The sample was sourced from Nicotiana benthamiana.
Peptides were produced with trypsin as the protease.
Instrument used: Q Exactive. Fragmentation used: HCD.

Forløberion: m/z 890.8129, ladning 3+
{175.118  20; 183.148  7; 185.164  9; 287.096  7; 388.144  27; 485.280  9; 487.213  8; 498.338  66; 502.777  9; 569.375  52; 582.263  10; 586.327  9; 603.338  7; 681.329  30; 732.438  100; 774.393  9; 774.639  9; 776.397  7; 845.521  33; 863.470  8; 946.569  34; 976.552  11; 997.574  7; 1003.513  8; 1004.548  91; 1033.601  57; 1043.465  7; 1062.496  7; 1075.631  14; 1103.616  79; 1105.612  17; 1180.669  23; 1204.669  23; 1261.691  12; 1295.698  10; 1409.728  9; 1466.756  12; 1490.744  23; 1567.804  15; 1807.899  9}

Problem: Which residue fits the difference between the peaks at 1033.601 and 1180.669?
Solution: The residue mass of phenylalanine (F) is 147.068, which matches the gap of 147.068.

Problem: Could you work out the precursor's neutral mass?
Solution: 2669.417 Da, the result of (m/z minus 1.00728) times 3.

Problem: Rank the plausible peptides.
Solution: {"[-17.0265]-QENARVPIIVTGNDFSTLYAPLIR": "almost certain"}

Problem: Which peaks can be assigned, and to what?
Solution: y1 (175.118); internal-GND (287.096); internal-TGND (388.144); y4 (498.338); b9++ (502.777); y5 (569.375); b5 (582.263); b6 (681.329); y6 (732.438); y7 (845.521); y8 (946.569); a9 (976.552); b9 (1004.548); y9 (1033.601); b10 (1103.616); y10 (1180.669); b11 (1204.669); b12 (1261.691); y11 (1295.698); y12 (1409.728); y13 (1466.756); b14 (1490.744); y14 (1567.804); b17-H2O (1807.899)

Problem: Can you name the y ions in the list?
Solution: y1, y4, y5, y6, y7, y8, y9, y10, y11, y12, y13 and y14.